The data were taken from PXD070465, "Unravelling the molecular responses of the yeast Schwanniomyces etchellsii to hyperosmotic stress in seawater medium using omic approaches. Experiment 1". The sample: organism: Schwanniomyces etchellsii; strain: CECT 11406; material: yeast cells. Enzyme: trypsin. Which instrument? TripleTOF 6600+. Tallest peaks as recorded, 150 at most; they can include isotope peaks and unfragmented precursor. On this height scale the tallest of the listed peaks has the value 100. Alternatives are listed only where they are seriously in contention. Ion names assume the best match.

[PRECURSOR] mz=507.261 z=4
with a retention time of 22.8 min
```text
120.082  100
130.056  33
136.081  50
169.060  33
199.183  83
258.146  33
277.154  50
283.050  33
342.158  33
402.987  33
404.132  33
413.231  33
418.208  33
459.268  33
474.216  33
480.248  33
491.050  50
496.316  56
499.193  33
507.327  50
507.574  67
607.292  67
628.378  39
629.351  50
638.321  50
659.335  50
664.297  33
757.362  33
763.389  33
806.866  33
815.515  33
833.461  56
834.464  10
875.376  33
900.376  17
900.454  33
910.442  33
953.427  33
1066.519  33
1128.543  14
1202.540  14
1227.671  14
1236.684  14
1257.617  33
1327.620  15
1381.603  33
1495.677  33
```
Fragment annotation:
- 418.208: y3
- 953.427: y7
- 1066.519: y8
- 607.292: y9²⁺
- 1327.620: y10
- 638.321: y16³⁺
- 628.378: b6
- 1495.677: y12-NH3
- 496.316: b5-H2O
- 199.183: a2
- 120.082: Imm-F
Leading candidate: LISTVNANFIDKYEENR (90%)
Formula: C89H140N24O30; Backbone bonds with an ion: 7 of 16; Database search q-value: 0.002; Order not fixed by the main ion series: I2-N6, D11-E14, E15-R17